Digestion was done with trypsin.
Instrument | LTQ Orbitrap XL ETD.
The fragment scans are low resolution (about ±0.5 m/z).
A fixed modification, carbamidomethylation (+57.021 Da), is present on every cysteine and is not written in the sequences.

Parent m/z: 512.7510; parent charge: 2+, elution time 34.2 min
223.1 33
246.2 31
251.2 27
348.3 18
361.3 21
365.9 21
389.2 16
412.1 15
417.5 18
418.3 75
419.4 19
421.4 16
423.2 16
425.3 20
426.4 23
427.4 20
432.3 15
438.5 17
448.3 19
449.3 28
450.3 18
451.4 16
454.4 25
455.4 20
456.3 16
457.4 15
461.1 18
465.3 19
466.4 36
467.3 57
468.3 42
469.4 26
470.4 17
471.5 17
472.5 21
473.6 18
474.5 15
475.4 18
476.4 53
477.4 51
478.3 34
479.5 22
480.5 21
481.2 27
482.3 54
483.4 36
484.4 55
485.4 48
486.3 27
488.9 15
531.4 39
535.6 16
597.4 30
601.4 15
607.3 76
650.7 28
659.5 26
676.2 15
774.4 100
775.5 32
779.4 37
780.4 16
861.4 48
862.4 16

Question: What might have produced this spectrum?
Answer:
1. YSDQLGDVK, probability 99%

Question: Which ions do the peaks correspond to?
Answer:
- 246.2: y2
- 361.3: y3
- 418.3: y4
- 531.4: y5
- 659.5: y6
- 774.4: y7
- 861.4: y8
- 251.2: b2
- 607.3: b5
- 779.4: b7
- 223.1: a2
- 419.4: y4 13C
- 775.5: y7 13C
- 780.4: b7 13C
- 862.4: y8 13C

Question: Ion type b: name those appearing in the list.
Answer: b2, b5 and b7.

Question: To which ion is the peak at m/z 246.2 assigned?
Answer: The ion y2 gives the peak at m/z 246.2; it corresponds to the last 2 residues (VK), charge 1+.